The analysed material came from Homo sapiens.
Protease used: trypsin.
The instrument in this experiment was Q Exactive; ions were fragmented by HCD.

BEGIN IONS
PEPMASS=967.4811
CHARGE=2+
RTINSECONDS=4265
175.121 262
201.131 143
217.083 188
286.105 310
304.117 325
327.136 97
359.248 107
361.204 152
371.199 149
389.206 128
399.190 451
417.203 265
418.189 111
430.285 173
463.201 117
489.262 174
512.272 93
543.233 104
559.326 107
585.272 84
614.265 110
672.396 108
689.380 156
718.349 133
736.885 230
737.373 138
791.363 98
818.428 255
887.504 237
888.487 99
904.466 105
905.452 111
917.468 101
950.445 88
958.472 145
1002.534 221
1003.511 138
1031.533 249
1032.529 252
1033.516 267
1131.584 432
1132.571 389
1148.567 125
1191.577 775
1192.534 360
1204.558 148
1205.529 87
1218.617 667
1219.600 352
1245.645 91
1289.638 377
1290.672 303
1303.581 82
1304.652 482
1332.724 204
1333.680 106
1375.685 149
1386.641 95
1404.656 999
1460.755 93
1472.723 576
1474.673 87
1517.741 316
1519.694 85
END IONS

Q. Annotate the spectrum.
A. 175.121: y1; 217.083: b2; 286.105: b3-H2O; 304.117: b3; 359.248: y3; 371.199: internal QLE; 389.206: a4; 399.190: b4-H2O; 417.203: b4; 430.285: y4; 512.272: b5-H2O; 559.326: y5; 672.396: y6; 887.504: y8; 958.472: precursor-H2O 2+; 1002.534: y9; 1131.584: y10; 1218.617: y11; 1289.638: y12; 1386.641: y13-H2O; 1404.656: y13; 1517.741: y14

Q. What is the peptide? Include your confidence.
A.
1. SESLIDASEDSQLEAAIR	99%

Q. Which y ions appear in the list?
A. y1, y3, y4, y5, y6, y8, y9, y10, y11, y12, y13 and y14.